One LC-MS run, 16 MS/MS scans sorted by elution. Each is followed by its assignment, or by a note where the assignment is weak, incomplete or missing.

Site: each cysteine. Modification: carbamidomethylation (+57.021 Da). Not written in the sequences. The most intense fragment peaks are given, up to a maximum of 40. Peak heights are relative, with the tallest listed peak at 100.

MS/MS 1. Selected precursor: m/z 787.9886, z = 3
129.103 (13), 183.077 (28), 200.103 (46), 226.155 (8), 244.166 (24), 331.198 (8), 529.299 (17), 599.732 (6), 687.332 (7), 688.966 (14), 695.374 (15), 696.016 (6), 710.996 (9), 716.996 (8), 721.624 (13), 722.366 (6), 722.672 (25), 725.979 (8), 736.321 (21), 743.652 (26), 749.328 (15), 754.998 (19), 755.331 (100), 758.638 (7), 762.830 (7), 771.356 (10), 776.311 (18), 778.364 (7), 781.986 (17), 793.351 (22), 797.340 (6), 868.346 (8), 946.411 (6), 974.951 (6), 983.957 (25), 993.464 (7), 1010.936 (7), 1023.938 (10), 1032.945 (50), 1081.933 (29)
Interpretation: AQGGQTQS(+79.97)PTKS(+79.97)HTPS(+79.97)PTSPK
Reliability: 45%
Lower-ranked matches: AQGGQTQS(+79.97)PTKSHT(+79.97)PS(+79.97)PTSPK 40%
Source protein: Adenylyl cyclase-associated protein 2 (CAP2, P40123)
Species: Homo sapiens
Peak annotations (first sequence): 244.166 is y(2) +PK | 331.198 is y(3) +S | 529.299 is y(5) +PT | 793.351 is y(7) +PS(+79.97) | 599.732 is y(10)^2 +S(+79.97)HT | 762.830 is y(13)^2 +PTK | 1081.933 is y(19)^2 | 721.624 is y(19)^3 | 200.103 is b(2) +AQ | 129.103 is y(1)-H2O | 226.155 is y(2)-H2O | 695.374 is y(7)-H3PO4 | 797.340 is y(14)-H3PO4^2 | 1032.945 is y(19)-H3PO4^2 | 183.077 is b(2)-NH3 | 736.321 is b(14)-H3PO4^2 | 868.346 is b(16)-H3PO4^2 | 755.331 is parent-H3PO4^3 | 781.986 is parent-H2O^3

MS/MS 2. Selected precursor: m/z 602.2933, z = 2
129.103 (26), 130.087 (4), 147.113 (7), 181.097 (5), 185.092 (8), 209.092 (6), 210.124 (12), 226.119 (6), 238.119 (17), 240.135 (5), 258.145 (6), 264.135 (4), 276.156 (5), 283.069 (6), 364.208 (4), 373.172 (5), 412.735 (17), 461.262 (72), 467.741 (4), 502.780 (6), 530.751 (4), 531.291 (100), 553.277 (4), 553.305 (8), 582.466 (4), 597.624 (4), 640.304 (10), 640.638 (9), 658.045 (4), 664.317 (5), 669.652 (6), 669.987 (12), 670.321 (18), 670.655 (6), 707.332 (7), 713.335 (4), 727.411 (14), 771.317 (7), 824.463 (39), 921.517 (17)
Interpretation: TT(+79.97)PPPAVQGQK
Reliability: 70%
Lower-ranked matches: T(+79.97)TPPPAVQGQK 15%
Peak annotations (first sequence): 147.113 is y(1) +K | 727.411 is y(7) | 364.208 is y(7)^2 | 824.463 is y(8) +P | 412.735 is y(8)^2 | 921.517 is y(9) +P | 461.262 is y(9)^2 | 283.069 is b(2) +TT(+79.97) | 129.103 is y(1)-H2O | 130.087 is y(1)-NH3 | 258.145 is y(2)-NH3 | 502.780 is y(10)-H3PO4^2 | 185.092 is b(2)-H3PO4 | 553.305 is parent-H3PO4^2

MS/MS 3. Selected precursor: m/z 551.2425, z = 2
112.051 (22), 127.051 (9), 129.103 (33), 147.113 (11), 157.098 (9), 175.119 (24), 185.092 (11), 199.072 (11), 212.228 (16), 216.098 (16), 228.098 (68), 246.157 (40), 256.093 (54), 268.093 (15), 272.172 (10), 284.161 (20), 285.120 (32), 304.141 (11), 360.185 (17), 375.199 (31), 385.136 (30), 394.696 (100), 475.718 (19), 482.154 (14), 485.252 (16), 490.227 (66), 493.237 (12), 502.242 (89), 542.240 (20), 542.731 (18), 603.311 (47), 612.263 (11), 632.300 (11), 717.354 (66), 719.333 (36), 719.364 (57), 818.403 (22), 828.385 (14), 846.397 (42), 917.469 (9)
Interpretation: GS(-18.01)EENLDEAR
Reliability: 85%
Chemical formula: C43H68N14O20
Source protein: Alpha-adducin (ADD1, P35611)
Species: Homo sapiens
Residues whose order the peaks leave open: G1-S2
Peak annotations: 175.119 is y(1) +R | 246.157 is y(2) +A | 375.199 is y(3) +E | 490.227 is y(4) +D | 603.311 is y(5) +L | 717.354 is y(6) +N | 846.397 is y(7) +E | 127.051 is b(2) +GS(-18.01) | 256.093 is b(3) +E | 385.136 is b(4) +E | 612.263 is b(6) +NL | 828.385 is y(7)-H2O | 482.154 is b(5)-NH3 | 228.098 is a(3) | 542.240 is parent-H2O^2 | 542.731 is parent-NH3^2 | 199.072 is int. S(-18.01)E

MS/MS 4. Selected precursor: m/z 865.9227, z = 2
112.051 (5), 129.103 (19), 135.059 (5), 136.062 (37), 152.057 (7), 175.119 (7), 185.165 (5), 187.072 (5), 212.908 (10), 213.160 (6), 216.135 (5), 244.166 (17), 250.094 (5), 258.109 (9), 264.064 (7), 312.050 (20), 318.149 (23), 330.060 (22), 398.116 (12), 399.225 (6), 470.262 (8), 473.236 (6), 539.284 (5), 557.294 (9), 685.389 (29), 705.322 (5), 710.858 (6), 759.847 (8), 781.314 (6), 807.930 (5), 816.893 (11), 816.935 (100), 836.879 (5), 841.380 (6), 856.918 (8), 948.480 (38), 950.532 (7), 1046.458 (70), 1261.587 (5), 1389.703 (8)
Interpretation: LVGEASKPPAPSEGS(+79.97)PK
Reliability: 75%
Lower-ranked matches: LVGEASKPPAPS(+79.97)EGSPK 15%
Source protein: Calmodulin-regulated spectrin-associated protein 3 (CAMSAP3, Q9P1Y5)
Species: Homo sapiens
Peak annotations (first sequence): 244.166 is y(2) +PK | 781.314 is y(7) | 1046.458 is y(10) +PPA | 1261.587 is y(12) +SK | 759.847 is y(15)^2 +GEA | 213.160 is b(2) +LV | 399.225 is b(4) +GE | 470.262 is b(5) +A | 557.294 is b(6) +S | 685.389 is b(7) +K | 950.532 is b(10) +PPA | 129.103 is y(1)-H2O | 948.480 is y(10)-H3PO4 | 710.858 is y(15)-H3PO4^2 | 539.284 is b(6)-H2O | 1389.703 is b(15)-H3PO4 | 185.165 is a(2) | 816.935 is parent-H3PO4^2 | 856.918 is parent-H2O^2 | 187.072 is int. GE | 216.135 is int. SK | 258.109 is int. GEA

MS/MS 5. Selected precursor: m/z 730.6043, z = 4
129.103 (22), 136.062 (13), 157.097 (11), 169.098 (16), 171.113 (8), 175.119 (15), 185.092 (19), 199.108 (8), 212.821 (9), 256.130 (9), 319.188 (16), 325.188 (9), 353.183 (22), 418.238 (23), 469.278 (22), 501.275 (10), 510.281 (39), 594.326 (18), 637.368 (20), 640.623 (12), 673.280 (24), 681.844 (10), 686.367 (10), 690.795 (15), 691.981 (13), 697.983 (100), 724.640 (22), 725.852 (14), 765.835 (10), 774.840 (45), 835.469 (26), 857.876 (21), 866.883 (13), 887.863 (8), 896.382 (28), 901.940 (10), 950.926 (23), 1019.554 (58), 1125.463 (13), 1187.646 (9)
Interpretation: RASN(+0.98)EKES(+79.97)AAPASPAPSPAPSPTPAPPQK
Reliability: 90%
Chemical formula: C122H196N35O46P
Source protein: MAP7 domain-containing protein 1 (MAP7D1, Q3KQU3)
Species: Homo sapiens
Residues whose order the peaks leave open: R1-A10, P11-S13, P14-A15, P16-S17, P18-A19, P20-S21, P22-T23, P24-A25, P26-K29
Peak annotations: 469.278 is y(4) | 637.368 is y(6) +PA | 319.188 is y(6)^2 | 835.469 is y(8) +PT | 418.238 is y(8)^2 | 1019.554 is y(10) +PS | 510.281 is y(10)^2 | 1187.646 is y(12) +PA | 594.326 is y(12)^2 | 686.367 is y(14)^2 +PS | 1125.463 is b(10) | 690.795 is b(13)^2 +PAS | 774.840 is b(15)^2 +PA | 866.883 is b(17)^2 +PS | 950.926 is b(19)^2 +PA | 129.103 is y(1)-H2O | 501.275 is y(10)-H2O^2 | 725.852 is b(15)-H3PO4^2 | 765.835 is b(15)-H2O^2 | 857.876 is b(17)-H2O^2 | 901.940 is b(19)-H3PO4^2 | 157.097 is int. SP-CO | 169.098 is int. AP | 171.113 is int. PT-CO | 185.092 is int. SP | 199.108 is int. PT | 256.130 is int. PAS | 353.183 is int. PASP

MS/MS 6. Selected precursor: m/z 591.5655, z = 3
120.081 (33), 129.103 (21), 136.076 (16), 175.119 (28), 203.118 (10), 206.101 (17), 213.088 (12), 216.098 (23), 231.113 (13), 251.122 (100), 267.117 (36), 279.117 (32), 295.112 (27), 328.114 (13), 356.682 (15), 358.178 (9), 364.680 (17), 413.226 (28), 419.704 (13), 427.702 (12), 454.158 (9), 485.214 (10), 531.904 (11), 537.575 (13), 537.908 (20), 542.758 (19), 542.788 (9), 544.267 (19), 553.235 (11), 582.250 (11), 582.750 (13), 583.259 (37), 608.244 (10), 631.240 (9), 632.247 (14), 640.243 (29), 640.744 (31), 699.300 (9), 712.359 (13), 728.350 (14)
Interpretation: M(+15.99)FTNPDN(+0.98)GS(+79.97)PAMTHR
Reliability: 55%
Peak annotations: 175.119 is y(1) +R | 413.226 is y(3) +TH | 544.267 is y(4) +M | 712.359 is y(6) +PA | 356.682 is y(6)^2 | 632.247 is y(11)^2 | 295.112 is b(2) +M(+15.99)F | 419.704 is y(8)-H3PO4^2 | 583.259 is y(11)-H3PO4^2 | 231.113 is b(2)-CH4SO | 267.117 is a(2) | 328.114 is int. PDN(+0.98) | 120.081 is immonium F

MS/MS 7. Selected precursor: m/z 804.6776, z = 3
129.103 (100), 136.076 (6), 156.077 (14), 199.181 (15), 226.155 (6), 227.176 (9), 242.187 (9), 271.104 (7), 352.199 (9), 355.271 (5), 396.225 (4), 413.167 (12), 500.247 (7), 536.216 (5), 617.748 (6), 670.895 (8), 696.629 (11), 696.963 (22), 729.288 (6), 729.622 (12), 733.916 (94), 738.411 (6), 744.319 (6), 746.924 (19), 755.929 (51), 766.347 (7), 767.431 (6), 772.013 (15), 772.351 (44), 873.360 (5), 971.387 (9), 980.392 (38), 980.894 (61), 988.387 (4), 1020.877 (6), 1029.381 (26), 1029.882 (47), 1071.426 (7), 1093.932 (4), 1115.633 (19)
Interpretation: LLKPGEEPSEYT(+79.97)DEEDTKDH
Reliability: 95%
Chemical formula: C99H151N24O44P
Source protein: Membrane-associated progesterone receptor component 2 (PGRMC2, O15173)
Species: Homo sapiens
Residues whose order the peaks leave open: P4-E7, P8-T12, E15-D16, T17-K18
Peak annotations: 156.077 is y(1) +H | 271.104 is y(2) +D | 500.247 is y(4) +TK | 744.319 is y(6) +ED | 873.360 is y(7) +E | 988.387 is y(8) +D | 1029.381 is y(17)^2 | 729.288 is y(18)^3 +K | 227.176 is b(2) +LL | 355.271 is b(3) +K | 767.431 is b(7) | 1071.426 is y(9)-H3PO4 | 536.216 is y(9)-H3PO4^2 | 617.748 is y(10)-H3PO4^2 | 980.392 is y(17)-H3PO4^2 | 1020.877 is y(17)-NH3^2 | 199.181 is a(2) | 772.013 is parent-H3PO4^3 | 413.167 is int. PGEE | 136.076 is immonium Y | 729.622 is y(18)^3 iso1 | 980.894 is y(17)-H3PO4^2 iso1 | 1029.882 is y(17)^2 iso1

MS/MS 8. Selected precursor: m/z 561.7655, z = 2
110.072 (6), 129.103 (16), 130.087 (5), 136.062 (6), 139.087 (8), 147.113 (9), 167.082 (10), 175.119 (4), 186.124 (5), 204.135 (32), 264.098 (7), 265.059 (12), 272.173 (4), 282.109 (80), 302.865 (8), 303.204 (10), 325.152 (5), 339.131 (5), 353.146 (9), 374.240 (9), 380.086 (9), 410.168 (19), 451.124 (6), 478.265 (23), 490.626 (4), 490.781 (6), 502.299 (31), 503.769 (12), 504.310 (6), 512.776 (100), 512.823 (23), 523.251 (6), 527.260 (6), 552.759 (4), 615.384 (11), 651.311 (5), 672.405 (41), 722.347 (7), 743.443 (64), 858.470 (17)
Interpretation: S(+79.97)PDAGLGAAVGK
Reliability: 99%
Chemical formula: C44H76N13O19P
Source protein: Sorting nexin-4 (SNX4, O95219)
Species: Homo sapiens
Residues whose order the peaks leave open: G7-A8
Peak annotations: 147.113 is y(1) +K | 204.135 is y(2) +G | 303.204 is y(3) +V | 374.240 is y(4) +A | 502.299 is y(6) +GA | 615.384 is y(7) +L | 672.405 is y(8) +G | 743.443 is y(9) +A | 858.470 is y(10) +D | 478.265 is y(11)^2 +P | 265.059 is b(2) +S(+79.97)P | 380.086 is b(3) +D | 451.124 is b(4) +A | 129.103 is y(1)-H2O | 130.087 is y(1)-NH3 | 186.124 is y(2)-H2O | 167.082 is b(2)-H3PO4 | 282.109 is b(3)-H3PO4 | 353.146 is b(4)-H3PO4 | 410.168 is b(5)-H3PO4 | 523.251 is b(6)-H3PO4 | 651.311 is b(8)-H3PO4 | 722.347 is b(9)-H3PO4 | 512.776 is parent-H3PO4^2 | 552.759 is parent-H2O^2

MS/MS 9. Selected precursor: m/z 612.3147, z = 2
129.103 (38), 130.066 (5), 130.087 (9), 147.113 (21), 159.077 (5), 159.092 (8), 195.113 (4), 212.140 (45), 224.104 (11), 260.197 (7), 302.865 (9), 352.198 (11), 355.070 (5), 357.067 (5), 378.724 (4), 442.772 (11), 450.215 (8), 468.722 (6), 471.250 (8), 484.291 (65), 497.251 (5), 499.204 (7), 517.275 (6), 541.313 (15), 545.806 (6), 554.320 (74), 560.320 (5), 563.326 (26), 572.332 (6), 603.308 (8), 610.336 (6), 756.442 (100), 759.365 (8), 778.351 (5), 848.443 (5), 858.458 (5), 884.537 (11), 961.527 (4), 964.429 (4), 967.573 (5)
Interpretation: GTT(+79.97)KPVNWLK
Reliability: 98%
Chemical formula: C53H87N14O17P
Source protein: Cell cycle control protein 50A (TMEM30A, Q9NV96)
Species: Homo sapiens
Residues whose order the peaks leave open: G1-T2, P5-V6
Peak annotations: 147.113 is y(1) +K | 260.197 is y(2) +L | 560.320 is y(4) +NW | 756.442 is y(6) +PV | 378.724 is y(6)^2 | 884.537 is y(7) +K | 442.772 is y(7)^2 | 159.077 is b(2) +GT | 778.351 is b(7) | 964.429 is b(8) +W | 129.103 is y(1)-H2O | 130.087 is y(1)-NH3 | 967.573 is y(8)-H3PO4 | 484.291 is y(8)-H3PO4^2 | 563.326 is parent-H3PO4^2 | 603.308 is parent-H2O^2 | 497.251 is int. PVNW | 610.336 is int. PVNWL | 159.092 is immonium W

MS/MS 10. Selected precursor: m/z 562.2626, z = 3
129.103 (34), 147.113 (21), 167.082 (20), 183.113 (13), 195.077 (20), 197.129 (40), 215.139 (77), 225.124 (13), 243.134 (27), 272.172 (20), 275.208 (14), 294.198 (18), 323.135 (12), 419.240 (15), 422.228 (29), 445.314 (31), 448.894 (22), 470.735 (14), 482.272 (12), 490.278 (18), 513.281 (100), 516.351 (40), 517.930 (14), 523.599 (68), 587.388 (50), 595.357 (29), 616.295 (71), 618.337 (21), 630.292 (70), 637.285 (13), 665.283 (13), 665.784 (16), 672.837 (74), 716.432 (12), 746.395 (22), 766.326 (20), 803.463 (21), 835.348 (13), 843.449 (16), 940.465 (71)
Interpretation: ELLS(+79.97)N(+0.98)DESEAAGLKK
Reliability: 90%
Chemical formula: C67H114N17O31P
Source protein: PH and SEC7 domain-containing protein 3 (PSD3, Q9NYI0)
Species: Homo sapiens
Residues whose order the peaks leave open: E1-L2, S4-E7, G12-L13
Peak annotations: 147.113 is y(1) +K | 275.208 is y(2) +K | 445.314 is y(4) +GL | 516.351 is y(5) +A | 587.388 is y(6) +A | 294.198 is y(6)^2 | 716.432 is y(7) +E | 803.463 is y(8) +S | 665.283 is y(12)^2 | 243.134 is b(2) +EL | 129.103 is y(1)-H2O | 616.295 is y(12)-H3PO4^2 | 672.837 is y(13)-H3PO4^2 | 225.124 is b(2)-H2O | 215.139 is a(2) | 665.784 is y(12)^2 iso1

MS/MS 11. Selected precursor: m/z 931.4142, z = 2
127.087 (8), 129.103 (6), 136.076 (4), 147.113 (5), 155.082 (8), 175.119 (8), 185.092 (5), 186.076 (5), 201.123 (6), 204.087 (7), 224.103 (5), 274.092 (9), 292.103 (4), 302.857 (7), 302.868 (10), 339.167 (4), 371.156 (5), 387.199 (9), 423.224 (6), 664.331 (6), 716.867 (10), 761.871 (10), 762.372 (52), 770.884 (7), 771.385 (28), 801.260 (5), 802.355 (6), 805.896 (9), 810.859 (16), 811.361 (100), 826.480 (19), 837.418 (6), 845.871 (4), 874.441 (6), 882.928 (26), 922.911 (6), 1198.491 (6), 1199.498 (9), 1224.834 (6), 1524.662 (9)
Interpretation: GPSPPLN(+0.98)GNILS(+79.97)CSPDR
Reliability: 75%
Peak annotations: 175.119 is y(1) +R | 387.199 is y(3) +PD | 801.260 is y(6) +S(+79.97)CS | 1198.491 is y(10) | 810.859 is y(14)^2 | 155.082 is b(2) +GP | 339.167 is b(4) +SP | 664.331 is b(7) +PLN(+0.98) | 761.871 is y(14)-H3PO4^2 | 224.103 is b(3)-H2O | 127.087 is a(2) | 423.224 is int. PPLN(+0.98) | 1199.498 is y(10) iso1

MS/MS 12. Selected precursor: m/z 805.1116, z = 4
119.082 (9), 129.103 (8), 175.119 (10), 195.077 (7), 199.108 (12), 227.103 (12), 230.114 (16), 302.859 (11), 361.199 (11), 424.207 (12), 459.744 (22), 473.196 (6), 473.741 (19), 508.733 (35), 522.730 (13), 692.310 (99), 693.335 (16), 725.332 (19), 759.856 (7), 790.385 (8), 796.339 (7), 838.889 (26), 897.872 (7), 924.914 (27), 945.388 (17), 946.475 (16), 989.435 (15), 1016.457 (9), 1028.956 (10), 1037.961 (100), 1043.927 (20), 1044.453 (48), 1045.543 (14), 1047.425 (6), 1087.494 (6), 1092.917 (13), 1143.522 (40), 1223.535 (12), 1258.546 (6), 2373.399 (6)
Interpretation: AALS(+79.97)HSGSPGVVPEGN(+0.98)GTFLDDTHNVSEWR
Reliability: 90%
Chemical formula: C135H202N39O51P
Source protein: Intermembrane lipid transfer protein VPS13D (VPS13D, Q5THJ4)
Species: Homo sapiens
Residues whose order the peaks leave open: A1-G10, G15-N16, G17-T18, F19-L20, D22-H24, N25-E28
Peak annotations: 175.119 is y(1) +R | 361.199 is y(2) +W | 790.385 is y(6) | 1258.546 is y(10) | 759.856 is y(12)^2 +FL | 838.889 is y(14)^2 +GT | 924.914 is y(16)^2 +GN(+0.98) | 989.435 is y(17)^2 +E | 692.310 is y(18)^3 +P | 1087.494 is y(19)^2 +V | 725.332 is y(19)^3 | 945.388 is b(10) | 473.196 is b(10)^2 | 1044.453 is b(11) +V | 522.730 is b(11)^2 | 1143.522 is b(12) +V | 1037.961 is b(21)^2 | 693.335 is b(8)-H3PO4 | 424.207 is b(10)-H3PO4^2 | 946.475 is b(11)-H3PO4 | 473.741 is b(11)-H3PO4^2 | 1045.543 is b(12)-H3PO4 | 1028.956 is b(21)-H2O^2 | 1016.457 is a(11) | 199.108 is int. PE-CO | 227.103 is int. PE

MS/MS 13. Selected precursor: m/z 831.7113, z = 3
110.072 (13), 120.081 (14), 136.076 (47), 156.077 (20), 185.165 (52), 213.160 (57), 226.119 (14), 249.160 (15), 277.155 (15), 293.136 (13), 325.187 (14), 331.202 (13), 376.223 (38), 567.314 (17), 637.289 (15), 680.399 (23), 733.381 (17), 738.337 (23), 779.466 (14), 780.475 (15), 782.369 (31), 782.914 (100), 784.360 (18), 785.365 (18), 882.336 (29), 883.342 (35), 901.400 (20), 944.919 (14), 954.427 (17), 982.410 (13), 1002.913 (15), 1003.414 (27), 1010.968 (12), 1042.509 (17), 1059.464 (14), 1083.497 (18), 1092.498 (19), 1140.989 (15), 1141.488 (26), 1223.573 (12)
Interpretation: VLYLSAFTS(+79.97)KDEGTYTCALHH
Reliability: 45%
Lower-ranked matches: VLYLSAFT(+79.97)SKDEGTYTCALHH 20%; VLYLS(+79.97)AFTSKDEGTYTCALHH 20%
Source protein: Thy-1 membrane glycoprotein (THY1, P04216)
Species: Homo sapiens
Peak annotations (first sequence): 156.077 is y(1) +H | 293.136 is y(2) +H | 637.289 is y(5) +CAL | 738.337 is y(6) +T | 901.400 is y(7) +Y | 1059.464 is y(9) +GT | 1002.913 is y(17)^2 | 1140.989 is y(19)^2 +YL | 213.160 is b(2) +VL | 376.223 is b(3) +Y | 185.165 is a(2) | 249.160 is int. LY-CO | 277.155 is int. LY | 110.072 is immonium H | 120.081 is immonium F | 136.076 is immonium Y | 1003.414 is y(17)^2 iso1 | 1141.488 is y(19)^2 iso1

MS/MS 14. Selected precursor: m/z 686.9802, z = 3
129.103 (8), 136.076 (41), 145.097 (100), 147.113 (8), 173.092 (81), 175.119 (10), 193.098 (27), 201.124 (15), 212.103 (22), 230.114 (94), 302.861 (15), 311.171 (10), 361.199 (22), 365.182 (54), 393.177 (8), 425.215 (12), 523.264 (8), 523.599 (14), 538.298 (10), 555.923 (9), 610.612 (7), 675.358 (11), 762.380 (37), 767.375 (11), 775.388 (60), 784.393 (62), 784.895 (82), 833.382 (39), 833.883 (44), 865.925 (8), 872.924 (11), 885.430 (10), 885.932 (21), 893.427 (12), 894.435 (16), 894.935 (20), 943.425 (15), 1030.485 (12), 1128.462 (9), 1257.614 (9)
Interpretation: TAGYPNVNIHNFT(+79.97)TSWR via the M+1 peak
Reliability: 50%
Lower-ranked matches: TAGYPNVNIHNFTTS(+79.97)WR via the M+1 peak 25%; TAGYPNVNIHNFTT(+79.97)SWR via the M+1 peak 20%
Source protein: Spectrin beta chain, non-erythrocytic 1 (SPTBN1, Q01082)
Species: Homo sapiens
Peak annotations (first sequence): 175.119 is y(1) +R | 361.199 is y(2) +W | 1128.462 is y(8) | 833.382 is y(13)^2 | 943.425 is y(15)^2 +GY | 173.092 is b(2) +TA | 230.114 is b(3) +G | 393.177 is b(4) +Y | 893.427 is y(7)-H3PO4 | 1030.485 is y(8)-H3PO4 | 1257.614 is y(10)-H3PO4 | 784.393 is y(13)-H3PO4^2 | 865.925 is y(14)-H3PO4^2 | 894.435 is y(15)-H3PO4^2 | 212.103 is b(3)-H2O | 145.097 is a(2) | 365.182 is a(4) | 311.171 is int. PNV | 425.215 is int. PNVN | 538.298 is int. PNVNI | 675.358 is int. PNVNIH | 136.076 is immonium Y | 784.895 is y(13)-H3PO4^2 iso1 | 833.883 is y(13)^2 iso1 | 894.935 is y(15)-H3PO4^2 iso1

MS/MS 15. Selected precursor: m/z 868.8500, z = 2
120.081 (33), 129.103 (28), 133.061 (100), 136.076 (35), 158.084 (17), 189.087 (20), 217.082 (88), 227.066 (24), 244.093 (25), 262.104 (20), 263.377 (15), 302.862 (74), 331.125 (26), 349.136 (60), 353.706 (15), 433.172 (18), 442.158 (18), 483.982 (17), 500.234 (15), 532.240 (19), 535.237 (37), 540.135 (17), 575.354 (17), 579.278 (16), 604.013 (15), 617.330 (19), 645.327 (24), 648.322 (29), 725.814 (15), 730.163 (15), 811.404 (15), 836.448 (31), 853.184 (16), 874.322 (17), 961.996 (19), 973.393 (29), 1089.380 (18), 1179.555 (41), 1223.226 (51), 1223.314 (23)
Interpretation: DSSTS(+79.97)PGDYVLSVSEN
Reliability: 45%
Lower-ranked matches: DSS(+79.97)TSPGDYVLSVSEN 25%; DS(+79.97)STSPGDYVLSVSEN 15%
Source protein: Adapter molecule crk (CRK, P46108)
Species: Homo sapiens
Peak annotations (first sequence): 133.061 is y(1) +N | 262.104 is y(2) +E | 349.136 is y(3) +S | 535.237 is y(5) +SV | 648.322 is y(6) +L | 1179.555 is y(11) | 1089.380 is b(10) | 244.093 is y(2)-H2O | 331.125 is y(3)-H2O | 540.135 is b(5)-H2O | 433.172 is int. PGDY | 532.240 is int. PGDYV | 645.327 is int. PGDYVL | 136.076 is immonium Y

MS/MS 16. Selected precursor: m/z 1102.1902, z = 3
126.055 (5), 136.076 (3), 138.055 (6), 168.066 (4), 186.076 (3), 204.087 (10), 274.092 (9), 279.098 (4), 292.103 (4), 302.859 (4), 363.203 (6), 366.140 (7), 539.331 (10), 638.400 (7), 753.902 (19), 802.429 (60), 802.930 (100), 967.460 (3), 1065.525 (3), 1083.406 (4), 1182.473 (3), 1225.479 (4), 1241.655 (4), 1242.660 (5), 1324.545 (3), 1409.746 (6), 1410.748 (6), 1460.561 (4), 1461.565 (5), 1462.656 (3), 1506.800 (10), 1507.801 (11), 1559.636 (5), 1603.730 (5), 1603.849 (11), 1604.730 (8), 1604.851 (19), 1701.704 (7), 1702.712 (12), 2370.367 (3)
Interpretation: AAPPPDS(+79.97)PPAEDVYDVPPPAPDLYDVPPGLR
Reliability: 90%
Chemical formula: C148H219N34O50P
Source protein: Breast cancer anti-estrogen resistance protein 1 (BCAR1, P56945)
Species: Homo sapiens
Residues whose order the peaks leave open: A1-D12, Y14-V16, P19-A20, P21-D25, P27-R31
Peak annotations: 539.331 is y(5) | 638.400 is y(6) +V | 1241.655 is y(11) | 1409.746 is y(13) +PA | 1506.800 is y(14) +P | 753.902 is y(14)^2 | 1603.849 is y(15) +P | 802.429 is y(15)^2 | 1225.479 is b(12) | 1324.545 is b(13) +V | 1701.704 is b(16) +YDV | 1603.730 is b(16)-H3PO4 | 363.203 is int. APPP | 136.076 is immonium Y | 802.930 is y(15)^2 iso1 | 1242.660 is y(11) iso1 | 1410.748 is y(13) iso1 | 1507.801 is y(14) iso1 | 1604.730 is b(16)-H3PO4 iso1 | 1604.851 is y(15) iso1 | 1702.712 is b(16) iso1

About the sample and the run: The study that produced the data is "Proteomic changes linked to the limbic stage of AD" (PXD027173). Taxonomy: Homo sapiens. Sample details: material: brain tissue, entorhinal cortex; clinical group: Alzheimer's disease (Braak stage III-IV); extract: Fe(III)-IMAC phosphopeptide enrichment. Proteins were digested with trypsin. The mass spectrometer used was Q Exactive HF, with HCD as the fragmentation method.